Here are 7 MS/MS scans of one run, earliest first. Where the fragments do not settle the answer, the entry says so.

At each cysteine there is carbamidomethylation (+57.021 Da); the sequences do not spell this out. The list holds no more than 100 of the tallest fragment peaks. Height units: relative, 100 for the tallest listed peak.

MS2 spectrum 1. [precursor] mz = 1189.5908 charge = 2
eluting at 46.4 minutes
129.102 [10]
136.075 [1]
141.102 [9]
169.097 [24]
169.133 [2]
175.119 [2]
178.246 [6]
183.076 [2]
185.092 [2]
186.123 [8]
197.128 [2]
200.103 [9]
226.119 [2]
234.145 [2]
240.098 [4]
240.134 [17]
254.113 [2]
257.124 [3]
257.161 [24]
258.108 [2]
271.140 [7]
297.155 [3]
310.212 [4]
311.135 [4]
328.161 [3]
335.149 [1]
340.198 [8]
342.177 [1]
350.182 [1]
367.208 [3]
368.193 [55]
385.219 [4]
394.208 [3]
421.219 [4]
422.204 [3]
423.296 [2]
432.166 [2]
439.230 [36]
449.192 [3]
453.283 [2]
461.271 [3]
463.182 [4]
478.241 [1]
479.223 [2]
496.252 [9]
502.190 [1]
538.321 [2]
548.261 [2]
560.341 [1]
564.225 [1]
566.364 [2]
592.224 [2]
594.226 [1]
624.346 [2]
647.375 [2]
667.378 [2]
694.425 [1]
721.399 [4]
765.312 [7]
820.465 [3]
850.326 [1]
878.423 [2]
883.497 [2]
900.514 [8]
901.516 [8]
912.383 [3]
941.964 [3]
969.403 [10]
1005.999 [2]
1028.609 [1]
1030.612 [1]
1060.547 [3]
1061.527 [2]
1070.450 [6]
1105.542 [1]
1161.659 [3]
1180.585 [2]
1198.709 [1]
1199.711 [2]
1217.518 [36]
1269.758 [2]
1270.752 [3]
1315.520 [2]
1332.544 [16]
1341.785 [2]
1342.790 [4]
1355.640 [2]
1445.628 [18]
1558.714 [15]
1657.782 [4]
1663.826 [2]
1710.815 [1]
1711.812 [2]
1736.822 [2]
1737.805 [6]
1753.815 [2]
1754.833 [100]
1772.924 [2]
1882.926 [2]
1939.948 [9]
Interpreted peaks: y1 +R at 175.119, y2 +C at 335.149, y3 +N at 449.192, y4 +V at 548.261, y6 +GC at 765.312, y7 +F at 912.383, y8 +G at 969.403, y9 +T at 1070.450, y10 +F at 1217.518, y11 +D at 1332.544, y12 +L at 1445.628, y13 +L at 1558.714, y14 +V at 1657.782, y15 +P at 1754.833, y16 +K at 1882.926, y16 2+ at 941.964, y17 +G at 1939.948, y18 2+ +A at 1005.999, y20 2+ +AQ at 1105.542, b2 +(+26.02)-AA at 169.097, b3 +A at 240.134, b4 +Q at 368.193, b5 +A at 439.230, b6 +G at 496.252, b7 +K at 624.346, b8 +P at 721.399, b9 +V at 820.465, b12 +LLD at 1161.659, y3-NH3 at 432.166, y11-NH3 at 1315.520, y15-H2O at 1736.822, y15-NH3 at 1737.805, b4-H2O at 350.182, b5-H2O at 421.219, b5-NH3 at 422.204, b6-H2O at 478.241, b6-NH3 at 479.223, a2 at 141.102, a4 at 340.198, parent-H2O 2+ at 1180.585, internal PV-CO at 169.133, internal GK at 186.123, internal PV at 197.128, internal AQ at 200.103, internal QAG at 257.124, internal AGK at 257.161, internal AAQ at 271.140, internal PVL at 310.212, internal AQAG at 328.161, internal AAQA at 342.177, internal QAGK at 385.219, internal PVLL at 423.296, internal PVLLD at 538.321
Proposed sequence: (+26.02)-AAAQAGKPVLLDFTGFGCVNCR
Estimated probability: 90%
Competing matches: none found

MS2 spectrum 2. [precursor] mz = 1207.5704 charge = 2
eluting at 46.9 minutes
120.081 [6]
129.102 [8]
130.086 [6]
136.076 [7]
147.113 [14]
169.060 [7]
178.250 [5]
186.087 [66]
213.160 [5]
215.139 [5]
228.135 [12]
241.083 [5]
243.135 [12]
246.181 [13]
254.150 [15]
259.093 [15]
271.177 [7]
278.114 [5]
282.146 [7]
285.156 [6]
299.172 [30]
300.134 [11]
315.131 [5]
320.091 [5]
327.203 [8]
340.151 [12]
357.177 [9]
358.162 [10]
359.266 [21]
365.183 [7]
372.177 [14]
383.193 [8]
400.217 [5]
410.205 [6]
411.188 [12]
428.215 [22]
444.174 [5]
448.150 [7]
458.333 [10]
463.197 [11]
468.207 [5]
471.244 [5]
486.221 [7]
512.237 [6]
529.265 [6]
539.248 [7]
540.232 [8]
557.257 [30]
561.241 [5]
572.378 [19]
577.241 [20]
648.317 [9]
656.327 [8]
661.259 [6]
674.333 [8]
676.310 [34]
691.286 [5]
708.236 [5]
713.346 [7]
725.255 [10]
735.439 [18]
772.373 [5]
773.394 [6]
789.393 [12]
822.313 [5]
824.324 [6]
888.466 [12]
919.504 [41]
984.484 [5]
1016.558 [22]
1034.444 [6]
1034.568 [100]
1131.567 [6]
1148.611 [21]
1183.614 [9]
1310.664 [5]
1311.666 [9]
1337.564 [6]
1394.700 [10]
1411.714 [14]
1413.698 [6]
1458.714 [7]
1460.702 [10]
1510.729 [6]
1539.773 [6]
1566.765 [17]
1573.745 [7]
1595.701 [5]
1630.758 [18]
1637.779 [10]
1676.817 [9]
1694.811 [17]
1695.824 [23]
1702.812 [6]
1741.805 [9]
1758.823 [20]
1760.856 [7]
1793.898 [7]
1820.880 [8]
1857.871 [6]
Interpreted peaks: y1 +K at 147.113, y2 +V at 246.181, y3 +L at 359.266, y4 +V at 458.333, y5 +N at 572.378, y6 +Y at 735.439, y8 +PW(+15.99) at 1034.568, y9 +N at 1148.611, y10 +Y at 1311.666, y11 +M(+15.99) at 1458.714, y12 +D at 1573.745, y13 +G at 1630.758, y15 +GA at 1758.823, y16 +V at 1857.871, b2 +AN at 186.087, b3 +I at 299.172, b4 +E at 428.215, b5 +E at 557.257, b6 +V at 656.327, b7 +G at 713.346, y1-H2O at 129.102, y1-NH3 at 130.086, y13-CH4SO at 1566.765, y15-CH4SO at 1694.811, y15-NH3 at 1741.805, y16-CH4SO at 1793.898, b2-NH3 at 169.060, b3-NH3 at 282.146, b4-H2O at 410.205, b4-NH3 at 411.188, b5-H2O at 539.248, b5-NH3 at 540.232, a3 at 271.177, a4 at 400.217, a5 at 529.265, internal VL at 213.160, internal IE-CO at 215.139, internal NI at 228.135, internal EE-H2O at 241.083, internal IE at 243.135, internal EE at 259.093, internal YN at 278.114, internal VGAG at 285.156, internal PW(+15.99) at 300.134, internal GDM(+15.99) at 320.091, internal NVL at 327.203, internal EEV-H2O at 340.151, internal NIE at 357.177, internal EEV at 358.162, internal IEE at 372.177, internal PW(+15.99)Y at 463.197, internal IEEV at 471.244, internal NIEE at 486.221, internal YNPW(+15.99) at 577.241, internal PW(+15.99)YNV at 676.310, internal PW(+15.99)YNVL at 789.393, imm(Y) at 136.076, y15-CH4SO 13C at 1695.824
Proposed sequence: ANIEEVGAGDM(+15.99)YNPW(+15.99)YNVLVK
Estimated probability: 70%
Competing matches: something unlisted - 30%

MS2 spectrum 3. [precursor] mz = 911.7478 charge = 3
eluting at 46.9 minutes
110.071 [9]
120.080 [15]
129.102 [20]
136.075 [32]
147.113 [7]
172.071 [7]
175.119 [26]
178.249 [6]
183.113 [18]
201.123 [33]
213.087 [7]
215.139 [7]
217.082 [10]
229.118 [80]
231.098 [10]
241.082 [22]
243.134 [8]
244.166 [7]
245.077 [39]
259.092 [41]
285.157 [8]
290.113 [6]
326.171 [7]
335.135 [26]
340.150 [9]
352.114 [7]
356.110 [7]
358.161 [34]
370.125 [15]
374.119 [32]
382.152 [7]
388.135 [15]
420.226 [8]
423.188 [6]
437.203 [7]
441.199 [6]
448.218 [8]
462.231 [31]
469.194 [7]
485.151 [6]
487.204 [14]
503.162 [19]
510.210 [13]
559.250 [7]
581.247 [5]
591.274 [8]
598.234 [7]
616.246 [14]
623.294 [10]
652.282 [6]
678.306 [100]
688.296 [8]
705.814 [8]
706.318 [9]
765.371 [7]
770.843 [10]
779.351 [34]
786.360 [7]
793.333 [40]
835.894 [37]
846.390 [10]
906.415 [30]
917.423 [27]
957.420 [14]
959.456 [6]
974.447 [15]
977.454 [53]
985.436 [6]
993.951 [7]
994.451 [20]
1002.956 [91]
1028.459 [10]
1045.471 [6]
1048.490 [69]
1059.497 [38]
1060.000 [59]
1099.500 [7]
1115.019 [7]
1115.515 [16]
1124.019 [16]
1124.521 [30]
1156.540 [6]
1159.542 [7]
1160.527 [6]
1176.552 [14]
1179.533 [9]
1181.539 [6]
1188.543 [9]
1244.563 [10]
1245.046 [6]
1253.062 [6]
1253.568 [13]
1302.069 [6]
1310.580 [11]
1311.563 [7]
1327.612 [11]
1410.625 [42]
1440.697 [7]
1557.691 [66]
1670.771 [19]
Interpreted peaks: y1 +R at 175.119, y4 +GTE at 462.231, y5 +E at 591.274, y6 +S at 678.306, y7 +D at 793.333, y8 +L at 906.415, y9 +A at 977.454, y10 +A at 1048.490, y13 +D(-18.01)HQ at 1410.625, y13 2+ at 705.814, y15 +LF at 1670.771, y15 2+ at 835.894, y16 2+ +Y at 917.423, y17 2+ +N at 974.447, y18 2+ +G at 1002.956, y19 2+ +L at 1059.497, y20 2+ +E at 1124.019, y21 2+ +E at 1188.543, y22 2+ +E at 1253.062, y23 2+ +D at 1310.580, b2 +LD at 229.118, b3 +E at 358.161, b4 +E at 487.204, b5 +E at 616.246, b10 at 1176.552, b13 +FD(-18.01)H at 1557.691, b13 2+ at 779.351, b18 2+ at 1028.459, y18-H2O 2+ at 993.951, y18-NH3 2+ at 994.451, y20-H2O 2+ at 1115.019, y20-NH3 2+ at 1115.515, y21-H2O 2+ at 1179.533, y23-NH3 2+ at 1302.069, b3-H2O at 340.150, b4-H2O at 469.194, b5-H2O at 598.234, a2 at 201.123, internal GN at 172.071, internal TE-H2O at 213.087, internal EL-CO at 215.139, internal SE at 217.082, internal TE at 231.098, internal EE-H2O at 241.082, internal EL at 243.134, internal DE at 245.077, internal EE at 259.092, internal LGN at 285.157, internal GNY at 335.135, internal DEE-H2O at 356.110, internal EEE-H2O at 370.125, internal DEE at 374.119, internal FD(-18.01)H at 382.152, internal EEE at 388.135, internal LGNY at 448.218, internal DEEE at 503.162, internal FD(-18.01)HQ at 510.210, imm(H) at 110.071, imm(F) at 120.080, imm(Y) at 136.075, y13 2+ 13C at 706.318, y19 2+ 13C at 1060.000, y20 2+ 13C at 1124.521, y22 2+ 13C at 1253.568
Proposed sequence: LDEEELGNYLFD(-18.01)HQAALDSEGTER
Estimated probability: 90%
Competing matches: none found

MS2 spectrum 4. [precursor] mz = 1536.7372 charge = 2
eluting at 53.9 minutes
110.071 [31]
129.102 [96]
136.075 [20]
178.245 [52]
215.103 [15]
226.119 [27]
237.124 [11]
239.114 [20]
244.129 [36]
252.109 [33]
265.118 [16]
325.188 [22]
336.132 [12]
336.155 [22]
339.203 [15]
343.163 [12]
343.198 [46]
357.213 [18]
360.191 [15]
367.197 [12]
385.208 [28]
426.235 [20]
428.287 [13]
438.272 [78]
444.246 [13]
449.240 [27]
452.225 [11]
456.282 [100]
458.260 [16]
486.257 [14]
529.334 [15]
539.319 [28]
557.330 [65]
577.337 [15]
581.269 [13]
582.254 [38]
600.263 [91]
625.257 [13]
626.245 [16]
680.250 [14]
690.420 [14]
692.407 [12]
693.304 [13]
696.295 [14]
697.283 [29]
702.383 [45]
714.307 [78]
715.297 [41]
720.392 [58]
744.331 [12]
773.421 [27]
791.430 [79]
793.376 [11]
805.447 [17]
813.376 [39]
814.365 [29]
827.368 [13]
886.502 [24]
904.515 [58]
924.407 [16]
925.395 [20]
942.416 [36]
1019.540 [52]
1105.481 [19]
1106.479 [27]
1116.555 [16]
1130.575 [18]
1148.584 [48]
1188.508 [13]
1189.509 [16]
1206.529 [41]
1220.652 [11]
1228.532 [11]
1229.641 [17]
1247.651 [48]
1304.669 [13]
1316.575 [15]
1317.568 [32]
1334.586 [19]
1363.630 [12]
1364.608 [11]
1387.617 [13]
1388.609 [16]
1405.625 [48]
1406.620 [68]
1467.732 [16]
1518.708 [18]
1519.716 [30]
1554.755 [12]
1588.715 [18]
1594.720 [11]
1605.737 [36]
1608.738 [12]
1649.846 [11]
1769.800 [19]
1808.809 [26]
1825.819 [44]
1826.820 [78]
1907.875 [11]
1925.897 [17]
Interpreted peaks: y5 at 600.263, y6 +N at 714.307, y7 +V at 813.376, y8 +E at 942.416, y9 +Y at 1105.481, y10 +T at 1206.529, y11 +Q at 1334.586, y12 +A at 1405.625, y13 +I at 1518.708, y14 +S at 1605.737, y16 +GY at 1825.819, b2 +VD at 215.103, b3 +K at 343.198, b4 +L at 456.282, b5 +T at 557.330, b6 +Y at 720.392, b7 +A at 791.430, b8 +L at 904.515, b9 +D at 1019.540, b10 +E at 1148.584, b11 +V at 1247.651, b12 +G at 1304.669, b13 +Y at 1467.732, y5-H2O at 582.254, y6-H2O at 696.295, y6-NH3 at 697.283, y8-H2O at 924.407, y8-NH3 at 925.395, y10-H2O at 1188.508, y10-NH3 at 1189.509, y11-H2O at 1316.575, y11-NH3 at 1317.568, y12-H2O at 1387.617, y12-NH3 at 1388.609, y14-NH3 at 1588.715, y16-NH3 at 1808.809, y17-NH3 at 1907.875, b3-H2O at 325.188, b4-H2O at 438.272, b5-H2O at 539.319, b6-H2O at 702.383, b7-H2O at 773.421, b8-H2O at 886.502, b11-H2O at 1229.641, b15-H2O at 1649.846, a4 at 428.287, a5 at 529.334, internal TY-CO at 237.124, internal HT at 239.114, internal DK at 244.129, internal NH at 252.109, internal TY at 265.118, internal TYA at 336.155, internal EVN at 343.163, internal DKL at 357.213, internal LTYA at 449.240, internal VNHT at 452.225, internal DKLT at 458.260, imm(H) at 110.071, imm(Y) at 136.075, y12 13C at 1406.620, y13 13C at 1519.716, y16 13C at 1826.820
Proposed sequence: VDKLTYALDEVGYSIAQTYEVNHTE(+14.02)EA
Estimated probability: 40%
Competing matches: VDKLTYALDEVGYSIAQTYEVNHTEE(+14.02)A - 40%; something unlisted - 20%
The doubt is over which residue is modified.

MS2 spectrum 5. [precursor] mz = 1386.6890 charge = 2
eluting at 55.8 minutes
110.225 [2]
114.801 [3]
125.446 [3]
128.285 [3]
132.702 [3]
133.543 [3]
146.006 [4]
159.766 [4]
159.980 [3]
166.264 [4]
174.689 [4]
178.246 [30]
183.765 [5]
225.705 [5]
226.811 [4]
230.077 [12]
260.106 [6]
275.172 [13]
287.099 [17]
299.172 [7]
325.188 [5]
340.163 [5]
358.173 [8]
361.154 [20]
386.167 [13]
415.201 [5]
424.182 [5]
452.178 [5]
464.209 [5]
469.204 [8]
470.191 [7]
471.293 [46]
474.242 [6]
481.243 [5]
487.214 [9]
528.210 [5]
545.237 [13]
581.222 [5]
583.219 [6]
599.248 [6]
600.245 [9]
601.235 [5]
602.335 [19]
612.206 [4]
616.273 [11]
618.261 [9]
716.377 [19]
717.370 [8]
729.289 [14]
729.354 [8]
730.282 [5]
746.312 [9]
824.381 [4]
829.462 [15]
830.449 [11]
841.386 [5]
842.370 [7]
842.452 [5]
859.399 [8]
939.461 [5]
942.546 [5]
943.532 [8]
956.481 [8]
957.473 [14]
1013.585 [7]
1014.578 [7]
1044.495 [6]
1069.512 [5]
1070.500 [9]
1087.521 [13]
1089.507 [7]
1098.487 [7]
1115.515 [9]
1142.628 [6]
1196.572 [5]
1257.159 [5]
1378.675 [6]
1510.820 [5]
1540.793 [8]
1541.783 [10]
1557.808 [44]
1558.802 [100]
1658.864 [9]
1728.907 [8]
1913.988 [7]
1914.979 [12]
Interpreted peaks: y3 +GAK at 275.172, y5 +PV at 471.293, y6 +M at 602.335, y7 +N at 716.377, y8 +L at 829.462, y9 +L at 942.546, y10 +A at 1013.585, y11 +E at 1142.628, y15 at 1558.802, y17 +AV at 1728.907, y19 +GQ at 1913.988, b2 +ND at 230.077, b3 +G at 287.099, b4 +V at 386.167, b5 +T at 487.214, b6 +M at 618.261, b7 +Q at 746.312, b8 +I at 859.399, b11 +GQA at 1115.515, y15-H2O at 1540.793, y15-NH3 at 1541.783, b5-H2O at 469.204, b5-NH3 at 470.191, b6-H2O at 600.245, b6-NH3 at 601.235, b7-NH3 at 729.289, b8-H2O at 841.386, b8-NH3 at 842.370, b11-NH3 at 1098.487, b12-H2O at 1196.572, a4 at 358.173, a11 at 1087.521, internal MQ at 260.106, internal QIG at 299.172, internal AVPG at 325.188, internal TMQ at 361.154, internal TMQI at 474.242, y19 13C at 1914.979
Proposed sequence: NDGVTMQIGQAVPGFN(+0.98)EALLNMPVGAK
Estimated probability: 95%
Competing matches: none found

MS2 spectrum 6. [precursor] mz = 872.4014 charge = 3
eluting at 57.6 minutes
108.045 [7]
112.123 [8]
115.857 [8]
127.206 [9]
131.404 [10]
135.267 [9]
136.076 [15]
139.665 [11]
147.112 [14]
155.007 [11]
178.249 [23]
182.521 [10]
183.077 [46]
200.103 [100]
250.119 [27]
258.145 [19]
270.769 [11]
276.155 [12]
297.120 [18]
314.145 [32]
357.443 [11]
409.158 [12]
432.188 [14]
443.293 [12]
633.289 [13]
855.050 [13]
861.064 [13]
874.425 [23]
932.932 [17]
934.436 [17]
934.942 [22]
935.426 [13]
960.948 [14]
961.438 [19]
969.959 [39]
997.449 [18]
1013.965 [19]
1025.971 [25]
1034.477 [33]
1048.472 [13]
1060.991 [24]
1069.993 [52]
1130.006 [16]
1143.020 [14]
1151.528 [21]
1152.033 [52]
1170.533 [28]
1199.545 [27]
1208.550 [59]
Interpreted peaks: y1 +K at 147.112, y2 +E at 276.155, y6 at 633.289, y8 +QL at 874.425, y17 2+ at 934.436, y18 2+ +A at 969.959, y19 2+ +E at 1034.477, y20 2+ +A at 1069.993, y21 2+ +Y at 1151.528, y22 2+ +N at 1208.550, b2 +AQ at 200.103, b3 +N at 314.145, y2-H2O at 258.145, y18-H2O 2+ at 960.948, y18-NH3 2+ at 961.438, y19-NH3 2+ at 1025.971, y20-H2O 2+ at 1060.991, y21-NH3 2+ at 1143.020, y22-H2O 2+ at 1199.545, b2-NH3 at 183.077, b3-NH3 at 297.120, imm(Y) at 136.076, y17 2+ 13C at 934.942, y21 2+ 13C at 1152.033
Proposed sequence: AQNYAEAANLLQSTLDQLAGNDEK + a calcium ion in place of two protons (+37.947 Da) (site open)
Estimated probability: 40%
Competing matches: something unlisted - 60%

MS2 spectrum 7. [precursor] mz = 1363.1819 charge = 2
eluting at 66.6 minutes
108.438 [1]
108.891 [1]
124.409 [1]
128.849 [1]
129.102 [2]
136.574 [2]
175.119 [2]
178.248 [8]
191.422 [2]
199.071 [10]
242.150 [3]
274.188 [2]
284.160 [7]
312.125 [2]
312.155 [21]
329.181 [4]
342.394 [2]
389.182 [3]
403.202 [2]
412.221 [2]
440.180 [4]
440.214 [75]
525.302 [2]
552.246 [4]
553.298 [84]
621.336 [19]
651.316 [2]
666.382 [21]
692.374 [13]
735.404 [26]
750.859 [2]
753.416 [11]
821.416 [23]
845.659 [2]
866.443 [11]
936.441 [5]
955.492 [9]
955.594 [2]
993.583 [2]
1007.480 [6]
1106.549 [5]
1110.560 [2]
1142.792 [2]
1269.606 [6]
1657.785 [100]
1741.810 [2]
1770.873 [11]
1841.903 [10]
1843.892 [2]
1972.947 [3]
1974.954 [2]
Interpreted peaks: y1 +R at 175.119, y2 +V at 274.188, y5 +PSY at 621.336, y6 +A at 692.374, y7 +E at 821.416, y8 +D at 936.441, y9 +A at 1007.480, y10 +V at 1106.549, y11 +Y at 1269.606, y14 +PYQ at 1657.785, y15 +I at 1770.873, y16 +A at 1841.903, y17 +M at 1972.947, b2 +(+26.02)-DG at 199.071, b3 +L at 312.155, b4 +Q at 440.214, b5 +L at 553.298, b6 +L at 666.382, b7 +S at 753.416, b9 +MA at 955.492, b7-H2O at 735.404, b8-H2O at 866.443, a3 at 284.160, a4 at 412.221, a5 at 525.302, internal LQ at 242.150, internal PYQ at 389.182, internal LSMA at 403.202, internal PYQY at 552.246, internal PYQYV at 651.316
Proposed sequence: (+26.02)-DGLQLLSMAIPYQYVADEAPSYVR
Estimated probability: 90%
Competing matches: none found

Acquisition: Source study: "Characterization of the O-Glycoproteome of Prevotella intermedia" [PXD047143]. The sample originates from Prevotella intermedia ATCC 25611 = DSM 20706. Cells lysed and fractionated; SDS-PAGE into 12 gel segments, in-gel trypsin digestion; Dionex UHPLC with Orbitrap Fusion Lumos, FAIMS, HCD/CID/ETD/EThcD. Recorded for this sample: strain: ATCC 25611. The protease here was trypsin. Instrument = Orbitrap Fusion Lumos.